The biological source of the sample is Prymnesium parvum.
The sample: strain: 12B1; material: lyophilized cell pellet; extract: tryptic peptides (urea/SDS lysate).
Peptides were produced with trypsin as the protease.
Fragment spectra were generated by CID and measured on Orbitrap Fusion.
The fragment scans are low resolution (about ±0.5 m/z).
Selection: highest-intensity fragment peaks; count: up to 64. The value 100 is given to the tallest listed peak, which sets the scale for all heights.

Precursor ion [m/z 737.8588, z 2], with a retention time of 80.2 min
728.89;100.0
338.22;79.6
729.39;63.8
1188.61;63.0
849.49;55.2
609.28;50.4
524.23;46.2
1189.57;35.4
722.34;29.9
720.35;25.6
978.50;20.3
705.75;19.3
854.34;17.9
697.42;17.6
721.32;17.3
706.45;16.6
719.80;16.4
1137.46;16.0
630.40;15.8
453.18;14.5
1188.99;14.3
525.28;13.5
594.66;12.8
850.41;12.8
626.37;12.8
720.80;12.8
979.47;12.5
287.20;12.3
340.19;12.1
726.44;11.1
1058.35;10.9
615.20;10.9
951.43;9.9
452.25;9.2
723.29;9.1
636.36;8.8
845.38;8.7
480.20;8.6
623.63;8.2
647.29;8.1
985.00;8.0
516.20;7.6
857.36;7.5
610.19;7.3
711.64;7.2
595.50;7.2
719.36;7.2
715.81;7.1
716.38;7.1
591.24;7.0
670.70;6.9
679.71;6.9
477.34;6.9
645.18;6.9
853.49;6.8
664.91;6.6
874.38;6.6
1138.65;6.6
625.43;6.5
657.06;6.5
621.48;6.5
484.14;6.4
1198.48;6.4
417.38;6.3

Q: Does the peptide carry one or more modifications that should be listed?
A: None.

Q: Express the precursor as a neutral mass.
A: Computed: 1473.703 Da. Method: (m/z − 1.00728) × 2.

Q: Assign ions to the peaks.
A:
338.22	y2
453.18	y3
524.23	y4
849.49	y7
978.50	y8
1188.61	y10
287.20	b3
626.37	b6
951.43	b9
1137.46	b11
719.36	y6-NH3
664.91	y12-H2O++
480.20	b5-NH3
609.28	b6-NH3
722.34	b7-NH3
728.89	precursor-H2O++
525.28	y4 isotope
610.19	b6-NH3 isotope
723.29	b7-NH3 isotope
850.41	y7 isotope
979.47	y8 isotope
1138.65	b11 isotope

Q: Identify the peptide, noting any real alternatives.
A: QGTPLELPDADYR - firm, 99%

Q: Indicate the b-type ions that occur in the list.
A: b3, b6, b9 and b11.